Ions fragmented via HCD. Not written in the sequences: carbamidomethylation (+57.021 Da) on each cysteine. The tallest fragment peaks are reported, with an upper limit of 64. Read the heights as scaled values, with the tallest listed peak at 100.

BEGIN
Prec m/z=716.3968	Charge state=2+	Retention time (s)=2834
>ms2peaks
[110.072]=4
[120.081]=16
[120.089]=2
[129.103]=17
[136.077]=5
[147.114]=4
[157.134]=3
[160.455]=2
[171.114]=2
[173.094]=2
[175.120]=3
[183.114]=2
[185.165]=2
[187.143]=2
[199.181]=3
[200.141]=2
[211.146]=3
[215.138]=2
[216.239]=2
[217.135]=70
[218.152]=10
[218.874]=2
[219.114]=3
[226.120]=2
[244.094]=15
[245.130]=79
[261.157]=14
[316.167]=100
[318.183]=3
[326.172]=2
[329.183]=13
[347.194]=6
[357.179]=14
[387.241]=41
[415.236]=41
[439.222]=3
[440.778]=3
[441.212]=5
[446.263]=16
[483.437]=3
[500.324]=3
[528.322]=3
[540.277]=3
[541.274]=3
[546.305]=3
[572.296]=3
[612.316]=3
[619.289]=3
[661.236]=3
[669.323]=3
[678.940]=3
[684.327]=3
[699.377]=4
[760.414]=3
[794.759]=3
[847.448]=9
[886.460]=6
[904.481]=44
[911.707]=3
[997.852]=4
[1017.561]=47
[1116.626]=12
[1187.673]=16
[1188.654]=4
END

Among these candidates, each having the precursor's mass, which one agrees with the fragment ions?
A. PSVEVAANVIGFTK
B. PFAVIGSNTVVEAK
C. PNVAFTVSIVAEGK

Option B. Looking at matched b and y ions, we get 1 for A, 14 for B and 1 for C.

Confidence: confident, 99%
Peak annotations: 120.081: imm F, 129.103: y1-H2O, 147.114: y1, 171.114: internal AV, 200.141: y2-H2O, 217.135: a2, 218.152: y2, 219.114: internal FA, 245.130: b2, 316.167: b3, 318.183: internal FAV, 329.183: y3-H2O, 347.194: y3, 387.241: a4, 415.236: b4, 446.263: y4, 500.324: a5, 528.322: b5, 760.414: y7, 847.448: y8, 886.460: y9-H2O, 904.481: y9, 1017.561: y10, 1116.626: y11, 1187.673: y12